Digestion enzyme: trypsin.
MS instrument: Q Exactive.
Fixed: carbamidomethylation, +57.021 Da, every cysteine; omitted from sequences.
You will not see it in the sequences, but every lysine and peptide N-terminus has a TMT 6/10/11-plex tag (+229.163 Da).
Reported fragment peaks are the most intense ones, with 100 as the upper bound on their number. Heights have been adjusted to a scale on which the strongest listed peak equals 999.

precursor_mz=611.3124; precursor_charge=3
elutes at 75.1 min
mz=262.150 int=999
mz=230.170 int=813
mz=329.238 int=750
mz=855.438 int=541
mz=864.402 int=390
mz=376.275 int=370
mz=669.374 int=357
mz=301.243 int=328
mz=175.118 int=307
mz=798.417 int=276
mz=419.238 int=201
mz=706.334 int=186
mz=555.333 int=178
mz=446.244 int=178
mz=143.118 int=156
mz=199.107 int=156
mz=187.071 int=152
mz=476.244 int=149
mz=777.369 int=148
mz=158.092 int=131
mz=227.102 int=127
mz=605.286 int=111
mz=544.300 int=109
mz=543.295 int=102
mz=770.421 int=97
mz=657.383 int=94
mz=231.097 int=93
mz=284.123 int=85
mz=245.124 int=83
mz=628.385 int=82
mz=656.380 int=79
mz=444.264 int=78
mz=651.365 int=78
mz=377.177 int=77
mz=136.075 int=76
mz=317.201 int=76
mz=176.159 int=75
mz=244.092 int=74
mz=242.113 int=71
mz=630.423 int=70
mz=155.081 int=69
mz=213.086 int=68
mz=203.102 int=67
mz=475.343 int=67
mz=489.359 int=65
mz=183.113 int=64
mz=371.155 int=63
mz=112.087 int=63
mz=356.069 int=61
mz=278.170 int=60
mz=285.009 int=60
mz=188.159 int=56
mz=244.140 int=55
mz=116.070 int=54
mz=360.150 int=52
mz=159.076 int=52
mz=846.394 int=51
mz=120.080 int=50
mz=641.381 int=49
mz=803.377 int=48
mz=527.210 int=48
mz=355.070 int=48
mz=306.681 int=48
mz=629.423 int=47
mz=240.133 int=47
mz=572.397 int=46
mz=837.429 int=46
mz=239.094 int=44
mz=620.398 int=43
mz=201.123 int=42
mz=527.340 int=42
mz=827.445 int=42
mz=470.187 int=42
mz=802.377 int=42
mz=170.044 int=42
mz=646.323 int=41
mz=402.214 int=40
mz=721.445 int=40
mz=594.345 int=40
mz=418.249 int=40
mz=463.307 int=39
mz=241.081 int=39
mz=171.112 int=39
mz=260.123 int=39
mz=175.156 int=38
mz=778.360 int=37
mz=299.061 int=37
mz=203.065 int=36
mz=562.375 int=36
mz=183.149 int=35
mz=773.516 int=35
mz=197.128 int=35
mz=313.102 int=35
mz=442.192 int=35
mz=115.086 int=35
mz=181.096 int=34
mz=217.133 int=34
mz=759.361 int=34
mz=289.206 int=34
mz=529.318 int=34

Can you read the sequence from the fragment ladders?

From precursor m/z 611.3124 and charge 3+, the neutral mass comes to 1830.915 Da.

y series read C-terminus first; origin at water plus a proton (19.018):
y1 175.118: +156.100 = R
y2 262.150: +87.032 = S
y3 377.177: +115.027 = D
y4 476.244: +99.067 = V
y5 605.286: +129.042 = E
y6 706.334: +101.048 = T
y7 777.369: +71.035 = A
y8 864.402: +87.033 = S
What is left from the last y ion to MH+: 967.52 = a stretch of undetermined residues

Series: b; read from: N-terminus; start: a proton (1.007):
b1 329.238: +328.231 = V with the terminal +229.16
b3 555.333: +226.095 = possibly E + P
b 669.374: +114.041 = a gap consistent with N, or G + G
b 798.417: +129.043 = E
b 855.438: +57.021 = G

Joining the ladders at b 855.438 and y 864.402: 113.09 = L/I

What the steps support is V{226.095}{114.041}EGLSATEVDSR; they leave the rest open. I and L are not distinguished.

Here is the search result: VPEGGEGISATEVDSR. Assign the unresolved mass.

Gap 226.095 -> PE (226.095)
Gap 114.041 -> GG (114.043)
Whole peptide: calculated 1830.916 Da, measured 1830.915.

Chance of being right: 0.99
Assignments: Imm-R-NH3 (112.087); int. GI-CO (143.118); y1-NH3 (158.092); int. SA (159.076); int. GI (171.112); y1 (175.118); int. IS-H2O (183.113); int. EG (187.071); int. PE-CO (199.107); int. IS (201.123); int. DS (203.065); int. TE-CO (203.102); int. TE-H2O (213.086); int. PE (227.102); whole tag (230.170); int. TE (231.097); int. SAT-H2O (242.113); int. EGG (244.092); y2-H2O (244.140); y2-NH3 (245.124); int. SAT (260.123); y2 (262.150); int. PEG (284.123); a1 (301.243); b1 (329.238); y3-NH3 (360.150); y3 (377.177); int. PEGGE (470.187); y4 (476.244); int. PEGGEG (527.210); a3 (527.340); b3 (555.333); b4-H2O (594.345); y5 (605.286); a5 (641.381); b5-H2O (651.365); b5 (669.374); y6 (706.334); y7-H2O (759.361); a6 (770.421); y7 (777.369); b6 (798.417); a7 (827.445); b7-H2O (837.429); y8-H2O (846.394); b7 (855.438); y8 (864.402)